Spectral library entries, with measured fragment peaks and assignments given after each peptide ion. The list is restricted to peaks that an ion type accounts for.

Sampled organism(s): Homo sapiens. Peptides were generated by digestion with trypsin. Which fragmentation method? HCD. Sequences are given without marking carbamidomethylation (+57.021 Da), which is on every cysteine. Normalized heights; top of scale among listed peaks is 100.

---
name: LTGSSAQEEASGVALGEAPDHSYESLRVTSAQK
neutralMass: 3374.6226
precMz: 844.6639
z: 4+
peakList:
- [129.1022, 7, "y1-18"]
- [147.1128, 6, "y1"]
- [187.1438, 20, "a2"]
- [215.1390, 22, "b2"]
- [254.1484, 10, "b3-18"]
- [258.1088, 7, "int. QE"]
- [315.1656, 5, "int. ASGV"]
- [359.1896, 6, "b4"]
- [517.2626, 5, "b6"]
- [573.2891, 11, "y15(3+)"]
- [596.9686, 11, "y16(3+)"]
- [645.3130, 9, "b7"]
- [658.9891, 13, "y18(3+)"]
- [696.6819, 13, "y19(3+)"]
- [697.0172, 21, "y19(3+) 13C"]
- [720.3616, 16, "y20(3+)"]
- [753.3887, 19, "y13(2+)"]
- [772.3925, 7, "y22(3+)"]
- [774.3607, 5, "b8"]
- [801.4100, 7, "y23(3+)"]
- [816.3953, 5, "y32(4+)"]
- [816.6490, 6, "y32(4+) 13C"]
- [840.4095, 8, "parent-17(4+)"]
- [840.6620, 16, "parent-17(4+) 13C"]
- [859.4282, 60, "y15(2+)"]
- [868.0926, 10, "y25(3+)"]
- [894.9477, 27, "y16(2+)"]
- [911.1140, 8, "y26(3+)"]
- [911.4459, 17, "y26(3+) 13C"]
- [948.1281, 22, "b28(3+)"]
- [953.8018, 5, "y27(3+)"]
- [954.1305, 16, "y27(3+) 13C"]
- [959.4700, 18, "y17(2+)"]
- [979.4706, 8, "y18-17(2+)"]
- [987.9785, 100, "y18(2+)"]
- [1044.5208, 36, "y19(2+)"]
- [1054.5031, 10, "y31(3+)"]
- [1080.0402, 41, "y20(2+)"]
- [1100.4801, 8, "b12-18"]
- [1118.4902, 13, "b12"]
- [1158.0803, 7, "y22(2+)"]
- [1158.5851, 12, "y22(2+) 13C"]
- [1201.6008, 12, "y23(2+)"]
- [1237.1316, 5, "y24(2+)"]
- [1288.5981, 7, "b14"]
Conf.: 99%